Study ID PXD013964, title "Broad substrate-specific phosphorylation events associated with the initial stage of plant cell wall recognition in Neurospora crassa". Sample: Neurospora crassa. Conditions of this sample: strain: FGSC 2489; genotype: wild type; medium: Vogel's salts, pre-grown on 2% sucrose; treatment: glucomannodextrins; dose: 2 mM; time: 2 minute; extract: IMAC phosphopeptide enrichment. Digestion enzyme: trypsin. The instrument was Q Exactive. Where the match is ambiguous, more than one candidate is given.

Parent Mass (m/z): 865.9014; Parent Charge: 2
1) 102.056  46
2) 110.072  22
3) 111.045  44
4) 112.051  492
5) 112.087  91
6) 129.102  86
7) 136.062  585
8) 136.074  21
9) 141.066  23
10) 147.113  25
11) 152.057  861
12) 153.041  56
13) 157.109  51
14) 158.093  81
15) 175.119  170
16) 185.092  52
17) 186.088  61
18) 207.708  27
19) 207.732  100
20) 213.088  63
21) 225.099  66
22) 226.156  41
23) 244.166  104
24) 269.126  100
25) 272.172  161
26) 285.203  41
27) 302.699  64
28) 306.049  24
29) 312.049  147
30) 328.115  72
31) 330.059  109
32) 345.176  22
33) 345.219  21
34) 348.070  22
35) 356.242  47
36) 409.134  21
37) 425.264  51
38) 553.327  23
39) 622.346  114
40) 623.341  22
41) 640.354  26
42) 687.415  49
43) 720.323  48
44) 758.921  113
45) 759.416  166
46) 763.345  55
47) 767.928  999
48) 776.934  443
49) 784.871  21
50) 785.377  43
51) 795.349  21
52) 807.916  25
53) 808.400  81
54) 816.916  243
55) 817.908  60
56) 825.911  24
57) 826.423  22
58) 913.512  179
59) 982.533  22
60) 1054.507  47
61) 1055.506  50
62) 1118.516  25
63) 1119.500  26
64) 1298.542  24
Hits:
1) RKAS(ph)QS(ph)PESGVVVAR	90%
PTMs: phosphorylation on S4 and phosphorylation on S6 | Precursor error: -1.8 ppm | Cleavages seen: 5 of 14 | From protein: Pseudouridine synthase TruD/Pus7 (NCU06428, Q7RYY7) | Position in protein: 663-677 | Protein's organism: Neurospora crassa | Residues whose order the peaks leave open: R1-K2, S4-S6, P7-E8, S9-A14
Marked peaks:
102.056  Imm-E
112.087  Imm-R-NH3
157.109  y1-H2O+
158.093  y1-NH3+
175.119  y1+
285.203  b2+
356.242  b3+
425.264  b4-H3PO4+
553.327  b5-H3PO4+
687.415  y7+
720.323  b6-H3PO4+
816.916  precursor-H3PO4++
913.512  y9+
982.533  y10-H3PO4+